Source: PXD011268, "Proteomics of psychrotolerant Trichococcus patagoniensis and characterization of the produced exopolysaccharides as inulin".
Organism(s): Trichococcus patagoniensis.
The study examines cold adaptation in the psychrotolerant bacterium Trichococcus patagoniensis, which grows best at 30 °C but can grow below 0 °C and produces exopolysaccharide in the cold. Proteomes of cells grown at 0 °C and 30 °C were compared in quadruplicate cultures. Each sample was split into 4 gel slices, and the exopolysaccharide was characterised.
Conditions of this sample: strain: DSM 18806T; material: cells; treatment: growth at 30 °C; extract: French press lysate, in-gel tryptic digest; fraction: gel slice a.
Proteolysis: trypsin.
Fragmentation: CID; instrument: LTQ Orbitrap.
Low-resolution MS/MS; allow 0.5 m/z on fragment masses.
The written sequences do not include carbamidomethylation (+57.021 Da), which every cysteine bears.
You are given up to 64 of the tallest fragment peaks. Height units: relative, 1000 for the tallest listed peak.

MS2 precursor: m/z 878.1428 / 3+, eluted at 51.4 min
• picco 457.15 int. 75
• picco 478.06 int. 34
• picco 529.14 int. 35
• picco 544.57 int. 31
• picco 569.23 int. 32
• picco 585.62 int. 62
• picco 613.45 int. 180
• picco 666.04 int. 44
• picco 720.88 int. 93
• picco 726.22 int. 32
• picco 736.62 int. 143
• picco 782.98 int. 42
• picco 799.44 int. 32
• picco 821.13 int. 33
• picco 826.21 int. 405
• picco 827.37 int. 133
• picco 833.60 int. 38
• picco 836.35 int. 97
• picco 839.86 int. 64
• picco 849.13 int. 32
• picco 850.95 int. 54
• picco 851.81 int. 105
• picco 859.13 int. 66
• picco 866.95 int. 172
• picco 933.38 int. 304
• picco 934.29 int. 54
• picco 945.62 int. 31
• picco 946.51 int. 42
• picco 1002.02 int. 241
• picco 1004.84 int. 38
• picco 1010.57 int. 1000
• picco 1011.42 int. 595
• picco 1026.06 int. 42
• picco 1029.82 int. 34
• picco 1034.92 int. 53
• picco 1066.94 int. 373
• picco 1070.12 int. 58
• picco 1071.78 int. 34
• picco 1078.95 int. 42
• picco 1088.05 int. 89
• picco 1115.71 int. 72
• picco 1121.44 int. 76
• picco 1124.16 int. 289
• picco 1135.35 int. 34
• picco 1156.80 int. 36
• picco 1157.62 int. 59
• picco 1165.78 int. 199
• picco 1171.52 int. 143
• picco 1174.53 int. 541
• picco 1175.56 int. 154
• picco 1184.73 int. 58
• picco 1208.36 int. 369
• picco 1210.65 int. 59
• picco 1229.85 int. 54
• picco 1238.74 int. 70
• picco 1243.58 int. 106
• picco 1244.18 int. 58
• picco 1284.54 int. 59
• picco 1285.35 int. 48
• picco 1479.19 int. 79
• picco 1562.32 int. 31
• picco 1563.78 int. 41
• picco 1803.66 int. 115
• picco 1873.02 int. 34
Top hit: GVKTNIPFMFNVITHPIFVSGDAK
Confidence in the match: very high
Mods: none
Molecular formula: C123H190N30O32S
Precursor error: +6.9 ppm
Matched intensity: 55%
Bonds covered: 12 of 23
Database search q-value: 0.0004
Measured neutral mass: 2631.407 Da
Residues the ladder does not order: G1-V2, P7-F10, N11-V12, T14-H15, I17-D22
Interpreted peaks:
- y8, 836.35
- y9 +P, 933.38
- y11 +TH, 1171.52
- y12 +I, 1284.54
- y18^2, 1010.57
- y19^2 +I, 1066.94
- y20^2 +N, 1124.16
- y21^2 +T, 1174.53
- y22^2 +K, 1238.74
- y22^3, 826.21
- b6, 613.45
- b10, 1135.35
- b22^2, 1208.36
- b23^2 +A, 1243.58
- y21-18^2, 1165.78
- b17-18^2, 946.51
- y9+i, 934.29
- y12+i, 1285.35